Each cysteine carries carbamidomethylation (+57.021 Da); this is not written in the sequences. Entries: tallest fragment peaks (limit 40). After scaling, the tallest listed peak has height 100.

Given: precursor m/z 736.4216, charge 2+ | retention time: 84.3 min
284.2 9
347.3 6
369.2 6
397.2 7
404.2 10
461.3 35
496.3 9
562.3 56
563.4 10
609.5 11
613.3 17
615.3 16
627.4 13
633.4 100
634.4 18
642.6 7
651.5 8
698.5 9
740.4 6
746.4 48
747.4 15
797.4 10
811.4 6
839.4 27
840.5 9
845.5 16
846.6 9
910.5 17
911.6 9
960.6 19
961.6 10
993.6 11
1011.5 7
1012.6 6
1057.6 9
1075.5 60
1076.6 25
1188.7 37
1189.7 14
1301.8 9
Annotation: 347.3 = y3 +TVK; 404.2 = y4 +G; 461.3 = y5 +G; 562.3 = y6 +T; 633.4 = y7 +A; 746.4 = y8 +L; 845.5 = y9 +V; 960.6 = y10 +D; 1075.5 = y11 +D; 1188.7 = y12 +I; 1301.8 = y13 +I; 651.5 = y13^2; 284.2 = b3 +VAI; 397.2 = b4 +I; 627.4 = b6 +DD; 839.4 = b8 +VL; 910.5 = b9 +A; 1011.5 = b10 +T; 615.3 = y7-H2O; 1057.6 = y11-H2O; 642.6 = y13-H2O^2; 609.5 = b6-H2O; 993.6 = b10-H2O; 369.2 = a4; 811.4 = a8; 563.4 = y6 13C; 634.4 = y7 13C; 747.4 = y8 13C; 840.5 = b8 13C; 846.6 = y9 13C; 911.6 = b9 13C; 961.6 = y10 13C; 1012.6 = b10 13C; 1076.6 = y11 13C; 1189.7 = y12 13C
Top hit: VAIIDDVLATGGTVK
Assignment confidence: 99%
Modified residues: none
Elemental formula: C65H114N16O22
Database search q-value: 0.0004
Source protein: Adenine phosphoribosyltransferase (apt, Q601D6)
Location: 114-128
Taxon: Mesomycoplasma hyopneumoniae
Neutral mass: 1470.829 Da
Order not shown by the fragments: V1-A2, T13-K15

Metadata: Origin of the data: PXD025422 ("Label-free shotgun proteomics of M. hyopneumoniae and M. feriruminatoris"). The study's record names Mesomycoplasma hyopneumoniae 232 and Mycoplasma feriruminatoris. Protease used: trypsin. Setup: LTQ Orbitrap Velos, CID. Expect fragment mass errors of up to 0.5 m/z.